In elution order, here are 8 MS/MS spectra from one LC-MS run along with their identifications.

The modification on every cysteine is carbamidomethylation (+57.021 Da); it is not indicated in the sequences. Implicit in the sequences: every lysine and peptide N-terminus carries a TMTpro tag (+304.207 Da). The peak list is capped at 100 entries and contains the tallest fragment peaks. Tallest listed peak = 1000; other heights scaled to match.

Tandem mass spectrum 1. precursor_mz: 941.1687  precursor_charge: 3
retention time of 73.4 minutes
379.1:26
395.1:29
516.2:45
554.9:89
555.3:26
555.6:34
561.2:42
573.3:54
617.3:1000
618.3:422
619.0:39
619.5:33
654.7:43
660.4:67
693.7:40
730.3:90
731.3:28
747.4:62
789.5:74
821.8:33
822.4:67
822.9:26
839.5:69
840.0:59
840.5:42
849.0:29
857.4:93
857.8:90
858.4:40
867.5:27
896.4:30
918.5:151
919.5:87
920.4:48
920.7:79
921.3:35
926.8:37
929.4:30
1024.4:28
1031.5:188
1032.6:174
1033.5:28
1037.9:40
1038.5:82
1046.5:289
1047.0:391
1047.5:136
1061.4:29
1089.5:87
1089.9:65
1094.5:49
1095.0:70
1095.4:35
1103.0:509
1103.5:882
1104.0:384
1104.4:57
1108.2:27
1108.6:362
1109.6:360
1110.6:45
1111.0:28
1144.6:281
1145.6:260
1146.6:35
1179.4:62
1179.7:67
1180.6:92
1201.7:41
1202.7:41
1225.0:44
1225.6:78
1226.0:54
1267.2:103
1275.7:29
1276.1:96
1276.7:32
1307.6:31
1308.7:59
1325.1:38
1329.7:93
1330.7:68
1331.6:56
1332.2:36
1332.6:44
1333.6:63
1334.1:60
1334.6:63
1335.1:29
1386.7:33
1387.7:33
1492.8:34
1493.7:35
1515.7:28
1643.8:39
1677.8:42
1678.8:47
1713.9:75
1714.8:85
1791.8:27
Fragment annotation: 617.3 [y_5+]; 730.3 [y_6+]; 867.5 [y_7+]; 1108.6 [y_10+]; 554.9 [y_10++]; 1179.7 [y_11+]; 1307.6 [y_12+]; 1492.8 [y_14+]; 1677.8 [y_16+]; 839.5 [y_16++]; 561.2 [b_2+]; 660.4 [b_3+]; 789.5 [b_4+]; 918.5 [b_5+]; 1031.5 [b_6+]; 1144.6 [b_7+]; 1201.7 [b_8+]; 1329.7 [b_9+]; 1386.7 [b_10+]; 1713.9 [b_13+]; 857.4 [b_13++]; 1047.0 [b_17++]; 1103.5 [b_18++]; 1276.1 [b_21++]; 618.3 [y_5+ 13C]; 731.3 [y_6+ 13C]; 919.5 [b_5+ 13C]; 1330.7 [b_9+ 13C]; 1387.7 [b_10+ 13C]; 1493.7 [y_14+ 13C]; 1678.8 [y_16+ 13C]; 1714.8 [b_13+ 13C]
Sequence: QQVEEIIGQGQQAPSGHIPFTPR [confident]

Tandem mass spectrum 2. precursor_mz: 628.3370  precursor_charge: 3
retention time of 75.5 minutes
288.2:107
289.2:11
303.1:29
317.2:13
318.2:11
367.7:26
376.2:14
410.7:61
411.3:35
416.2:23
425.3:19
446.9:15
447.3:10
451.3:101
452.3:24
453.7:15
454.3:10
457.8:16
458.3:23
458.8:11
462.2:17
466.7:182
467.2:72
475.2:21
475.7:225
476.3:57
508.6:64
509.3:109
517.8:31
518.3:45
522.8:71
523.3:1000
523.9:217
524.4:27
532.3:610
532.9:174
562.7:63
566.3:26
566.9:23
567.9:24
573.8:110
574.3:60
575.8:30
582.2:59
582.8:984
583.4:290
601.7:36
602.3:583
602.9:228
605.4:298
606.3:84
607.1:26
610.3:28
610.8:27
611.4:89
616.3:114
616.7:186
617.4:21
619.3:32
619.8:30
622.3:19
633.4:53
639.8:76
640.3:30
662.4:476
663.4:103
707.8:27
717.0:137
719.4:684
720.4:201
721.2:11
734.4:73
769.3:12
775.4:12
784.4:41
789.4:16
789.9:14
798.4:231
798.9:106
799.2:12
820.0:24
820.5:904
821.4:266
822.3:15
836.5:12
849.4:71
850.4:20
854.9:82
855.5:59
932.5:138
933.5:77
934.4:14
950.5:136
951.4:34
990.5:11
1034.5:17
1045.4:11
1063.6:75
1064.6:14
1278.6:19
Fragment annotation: 288.2 [y_2+]; 451.3 [y_3+]; 605.4 [y_5+]; 662.4 [y_6+]; 719.4 [y_7+]; 820.5 [y_8+]; 410.7 [y_8++]; 467.2 [y_9++]; 517.8 [y_10++]; 633.4 [b_3+]; 734.4 [b_4+]; 849.4 [b_5+]; 950.5 [b_6+]; 475.7 [b_6++]; 1063.6 [b_7+]; 532.3 [b_7++]; 582.8 [b_8++]; 611.4 [b_9++]; 639.8 [b_10++]; 717.0 [b_12++]; 798.4 [b_13++]; 854.9 [b_14++]; 932.5 [b_6-H2O+]; 523.3 [b_7-H2O++]; 573.8 [b_8-H2O++]; 602.3 [b_9-H2O++]; 452.3 [y_3+ 13C]; 606.3 [y_5+ 13C]; 663.4 [y_6+ 13C]; 720.4 [y_7+ 13C]; 821.4 [y_8+ 13C]; 850.4 [b_5+ 13C]; 951.4 [b_6+ 13C]; 1064.6 [b_7+ 13C]
Sequence: AWATDTITGGPGYIR [confident]

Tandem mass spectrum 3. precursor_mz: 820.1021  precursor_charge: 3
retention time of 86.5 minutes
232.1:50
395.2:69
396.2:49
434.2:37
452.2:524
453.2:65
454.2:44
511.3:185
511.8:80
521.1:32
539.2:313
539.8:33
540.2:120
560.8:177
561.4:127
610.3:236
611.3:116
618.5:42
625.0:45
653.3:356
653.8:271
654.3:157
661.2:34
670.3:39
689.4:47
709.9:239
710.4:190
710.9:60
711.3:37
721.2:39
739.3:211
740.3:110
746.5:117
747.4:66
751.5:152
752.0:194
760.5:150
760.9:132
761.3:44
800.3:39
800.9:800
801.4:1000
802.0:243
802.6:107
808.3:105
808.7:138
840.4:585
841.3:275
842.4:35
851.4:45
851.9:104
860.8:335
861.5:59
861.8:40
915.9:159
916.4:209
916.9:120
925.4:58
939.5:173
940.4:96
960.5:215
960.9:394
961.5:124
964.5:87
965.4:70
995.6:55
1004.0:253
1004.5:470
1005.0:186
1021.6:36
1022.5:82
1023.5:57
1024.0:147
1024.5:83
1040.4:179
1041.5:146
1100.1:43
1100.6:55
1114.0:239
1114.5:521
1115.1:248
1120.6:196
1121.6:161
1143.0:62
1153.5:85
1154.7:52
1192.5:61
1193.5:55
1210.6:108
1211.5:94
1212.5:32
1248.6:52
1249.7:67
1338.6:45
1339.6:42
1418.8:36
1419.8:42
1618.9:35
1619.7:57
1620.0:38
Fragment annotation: 232.1 [y_2+]; 395.2 [y_3+]; 452.2 [y_4+]; 539.2 [y_5+]; 610.3 [y_6+]; 739.3 [y_7+]; 840.4 [y_8+]; 939.5 [y_9+]; 1040.4 [y_10+]; 1153.5 [y_11+]; 1210.6 [y_12+]; 1338.6 [y_13+]; 670.3 [y_13++]; 746.5 [b_4+]; 964.5 [b_6+]; 1021.6 [b_7+]; 511.3 [b_7++]; 1120.6 [b_8+]; 560.8 [b_8++]; 1248.6 [b_9+]; 653.3 [b_10++]; 1418.8 [b_11+]; 709.9 [b_11++]; 760.5 [b_12++]; 1618.9 [b_13+]; 860.8 [b_14++]; 960.9 [b_16++]; 1114.5 [b_19++]; 1192.5 [y_12-H2O+]; 751.5 [b_12-H2O++]; 800.9 [b_13-H2O++]; 851.4 [b_14-H2O++]; 915.9 [b_15-H2O++]; 1004.0 [b_17++ or y_20-H2O++]; 453.2 [y_4+ 13C]; 611.3 [y_6+ 13C]; 740.3 [y_7+ 13C]; 747.4 [b_4+ 13C]; 841.3 [y_8+ 13C]; 940.4 [y_9+ 13C]; 1041.5 [y_10+ 13C]; 1121.6 [b_8+ 13C]; 1154.7 [y_11+ 13C]; 1193.5 [y_12-H2O+ 13C]; 1211.5 [y_12+ 13C]; 1339.6 [y_13+ 13C]
Sequence: EALQAFGVQGLTVTEASGYGR [confident]

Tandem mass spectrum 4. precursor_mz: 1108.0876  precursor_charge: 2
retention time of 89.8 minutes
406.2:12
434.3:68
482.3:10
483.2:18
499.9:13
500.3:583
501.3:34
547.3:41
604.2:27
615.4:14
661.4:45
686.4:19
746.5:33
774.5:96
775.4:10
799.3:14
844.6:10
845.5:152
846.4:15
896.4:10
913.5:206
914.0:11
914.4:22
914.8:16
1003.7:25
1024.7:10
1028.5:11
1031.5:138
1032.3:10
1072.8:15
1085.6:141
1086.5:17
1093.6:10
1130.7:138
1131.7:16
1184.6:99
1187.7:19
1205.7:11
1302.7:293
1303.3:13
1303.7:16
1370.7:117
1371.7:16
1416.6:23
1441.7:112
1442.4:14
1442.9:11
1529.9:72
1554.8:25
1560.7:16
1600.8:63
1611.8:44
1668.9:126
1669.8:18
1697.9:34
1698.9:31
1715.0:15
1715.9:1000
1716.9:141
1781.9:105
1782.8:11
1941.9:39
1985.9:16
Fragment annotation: 500.3 [y_4+]; 686.4 [y_6+]; 913.5 [y_8+]; 1085.6 [y_10+]; 1184.6 [y_11+]; 1370.7 [y_12+]; 1441.7 [y_13+]; 1554.8 [y_14+]; 1611.8 [y_15+]; 1668.9 [y_16+]; 1781.9 [y_17+]; 434.3 [b_1+]; 547.3 [b_2+]; 604.2 [b_3+]; 661.4 [b_4+]; 774.5 [b_5+]; 845.5 [b_6+]; 1031.5 [b_7+]; 1130.7 [b_8+]; 1187.7 [b_9+]; 1302.7 [b_10+]; 1416.6 [b_11+]; 1529.9 [b_12+]; 1600.8 [b_13+]; 1715.9 [b_14+]; 1941.9 [b_16+]; 1697.9 [b_14-H2O+]; 406.2 [a_1+]; 746.5 [a_5+]; 1003.7 [a_7+]; 501.3 [y_4+ 13C]; 775.4 [b_5+ 13C]; 846.4 [b_6+ 13C]; 1086.5 [y_10+ 13C]; 1131.7 [b_8+ 13C]; 1371.7 [y_12+ 13C]; 1669.8 [y_16+ 13C]; 1716.9 [b_14+ 13C]; 1782.8 [y_17+ 13C]
Sequence: EIGGIAWVGDNLADPEVR [confident]

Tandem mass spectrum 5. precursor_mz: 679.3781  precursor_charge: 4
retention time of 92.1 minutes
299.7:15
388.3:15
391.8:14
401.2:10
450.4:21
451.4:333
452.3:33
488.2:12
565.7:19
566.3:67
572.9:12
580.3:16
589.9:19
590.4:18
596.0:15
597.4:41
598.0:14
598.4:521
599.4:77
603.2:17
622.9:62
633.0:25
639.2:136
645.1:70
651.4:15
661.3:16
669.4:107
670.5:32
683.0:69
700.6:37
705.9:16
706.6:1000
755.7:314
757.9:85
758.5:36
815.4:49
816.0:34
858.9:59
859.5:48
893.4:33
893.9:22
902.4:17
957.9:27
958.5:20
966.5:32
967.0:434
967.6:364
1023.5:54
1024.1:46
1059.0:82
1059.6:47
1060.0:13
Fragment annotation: 451.4 [y_1+]; 598.4 [y_2+]; 669.4 [y_3+]; 757.9 [b_11++]; 815.4 [b_12++]; 858.9 [b_13++]; 967.0 [b_15++]; 1023.5 [b_16++]; 1059.0 [b_17++]; 452.3 [y_1+ 13C]; 599.4 [y_2+ 13C]; 670.5 [y_3+ 13C]
Sequence: VILLDGAYHEVDSSELAFK [fairly confident]

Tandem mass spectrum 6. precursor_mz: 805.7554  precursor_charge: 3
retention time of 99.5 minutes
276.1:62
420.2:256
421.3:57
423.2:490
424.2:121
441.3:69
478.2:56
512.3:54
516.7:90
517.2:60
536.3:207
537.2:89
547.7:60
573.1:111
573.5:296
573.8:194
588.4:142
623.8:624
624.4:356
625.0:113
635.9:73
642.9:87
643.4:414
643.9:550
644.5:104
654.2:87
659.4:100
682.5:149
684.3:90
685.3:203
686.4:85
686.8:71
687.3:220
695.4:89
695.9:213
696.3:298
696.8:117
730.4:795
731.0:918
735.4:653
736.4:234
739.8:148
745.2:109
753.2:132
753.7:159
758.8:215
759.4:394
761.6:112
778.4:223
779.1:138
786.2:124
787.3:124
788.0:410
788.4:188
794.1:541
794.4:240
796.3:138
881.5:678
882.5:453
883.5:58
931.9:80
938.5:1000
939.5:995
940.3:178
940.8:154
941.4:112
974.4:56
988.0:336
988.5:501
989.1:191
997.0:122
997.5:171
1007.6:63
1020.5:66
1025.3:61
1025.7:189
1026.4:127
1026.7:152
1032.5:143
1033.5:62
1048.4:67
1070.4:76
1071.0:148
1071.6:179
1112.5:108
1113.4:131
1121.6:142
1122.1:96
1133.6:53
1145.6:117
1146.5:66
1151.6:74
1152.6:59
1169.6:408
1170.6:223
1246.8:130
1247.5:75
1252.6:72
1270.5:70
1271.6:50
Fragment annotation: 276.1 [y_2+]; 423.2 [y_3+]; 536.3 [y_4+]; 881.5 [y_7+]; 441.3 [y_7++]; 938.5 [y_8+]; 1169.6 [y_11+]; 1270.5 [y_12+]; 635.9 [y_12++]; 420.2 [b_1+]; 517.2 [b_2+]; 588.4 [b_3+]; 735.4 [b_4+]; 1032.5 [b_7+]; 1145.6 [b_8+]; 1246.8 [b_9+]; 623.8 [b_9++]; 695.9 [b_11++]; 739.8 [b_12++]; 997.5 [b_17++]; 1071.0 [b_18++]; 1121.6 [b_19++]; 1007.6 [y_9-H2O+]; 1151.6 [y_11-H2O+]; 1252.6 [y_12-H2O+]; 788.4 [b_5-H2O+]; 643.4 [b_10-H2O++]; 686.8 [b_11-H2O++]; 730.4 [b_12-H2O++]; 758.8 [b_13-H2O++]; 988.0 [b_17-H2O++]; 778.4 [a_5+]; 421.3 [b_1+ 13C]; 424.2 [y_3+ 13C]; 537.2 [y_4+ 13C]; 736.4 [b_4+ 13C]; 882.5 [y_7+ 13C]; 1033.5 [b_7+ 13C]; 1146.5 [b_8+ 13C]; 1170.6 [y_11+ 13C]; 1271.6 [y_12+ 13C]
Sequence: DPAFAPELTGSSGPFTIFTR [confident]

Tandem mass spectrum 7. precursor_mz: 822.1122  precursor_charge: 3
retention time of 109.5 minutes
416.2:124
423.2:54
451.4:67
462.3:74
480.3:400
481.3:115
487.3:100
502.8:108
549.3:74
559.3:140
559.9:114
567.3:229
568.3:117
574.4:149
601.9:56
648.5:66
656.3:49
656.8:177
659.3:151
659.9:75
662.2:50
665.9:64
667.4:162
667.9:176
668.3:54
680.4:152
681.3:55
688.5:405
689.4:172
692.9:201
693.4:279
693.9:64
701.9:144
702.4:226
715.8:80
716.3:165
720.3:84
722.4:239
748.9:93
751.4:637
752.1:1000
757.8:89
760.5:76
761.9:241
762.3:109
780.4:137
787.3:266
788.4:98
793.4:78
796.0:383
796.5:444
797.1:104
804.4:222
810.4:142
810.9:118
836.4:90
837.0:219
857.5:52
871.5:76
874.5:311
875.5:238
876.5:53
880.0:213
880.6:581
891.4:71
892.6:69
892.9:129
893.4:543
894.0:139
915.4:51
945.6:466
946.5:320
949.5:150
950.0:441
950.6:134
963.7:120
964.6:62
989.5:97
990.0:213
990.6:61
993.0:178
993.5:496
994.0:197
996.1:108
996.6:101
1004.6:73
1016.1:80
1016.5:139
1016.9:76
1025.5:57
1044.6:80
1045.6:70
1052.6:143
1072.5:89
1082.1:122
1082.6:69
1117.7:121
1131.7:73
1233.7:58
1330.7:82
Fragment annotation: 416.2 [y_3+]; 487.3 [y_4+]; 574.4 [y_5+]; 688.5 [y_6+]; 874.5 [y_8+]; 945.6 [y_9+]; 1044.6 [y_10+]; 1131.7 [y_11+]; 762.3 [b_5+]; 891.4 [b_6+]; 1004.6 [b_7+]; 1117.7 [b_8+]; 667.4 [b_10++]; 760.5 [b_12++]; 796.0 [b_13++]; 989.5 [b_17++]; 857.5 [y_8-NH3+]; 751.4 [b_12-H2O++]; 1016.1 [b_18-H2O++]; 689.4 [y_6+ 13C]; 946.5 [y_9+ 13C]
Sequence: ASEVAELIDTSVASVNSALQR [fairly confident]

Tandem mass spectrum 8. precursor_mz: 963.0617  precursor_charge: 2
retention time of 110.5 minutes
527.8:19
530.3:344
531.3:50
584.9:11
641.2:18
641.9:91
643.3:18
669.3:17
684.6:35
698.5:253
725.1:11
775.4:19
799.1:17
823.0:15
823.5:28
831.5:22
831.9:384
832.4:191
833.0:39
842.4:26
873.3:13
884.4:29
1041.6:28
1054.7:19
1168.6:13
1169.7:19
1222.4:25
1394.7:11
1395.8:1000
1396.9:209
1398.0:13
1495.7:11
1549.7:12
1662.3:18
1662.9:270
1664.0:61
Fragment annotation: 530.3 [y_5+]; 1041.6 [y_12+]; 884.4 [b_6+]; 1395.8 [b_13+]; 1662.9 [b_16+]; 531.3 [y_5+ 13C]; 1396.9 [b_13+ 13C]; 1664.0 [b_16+ 13C]
Sequence: LGPLAQGLGGGGIPGLPF [fairly confident]

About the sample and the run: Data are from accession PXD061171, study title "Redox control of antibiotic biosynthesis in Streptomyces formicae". The sample analysed here came from Streptomyces formicae. Conditions of this sample: material: whole-cell biomass; medium: SFM agar; time: 5 days growth. For digestion, trypsin was used. The mass spectrometer used was Orbitrap Eclipse, with CID as the fragmentation method. Low-resolution MS/MS; allow 0.5 m/z on fragment masses.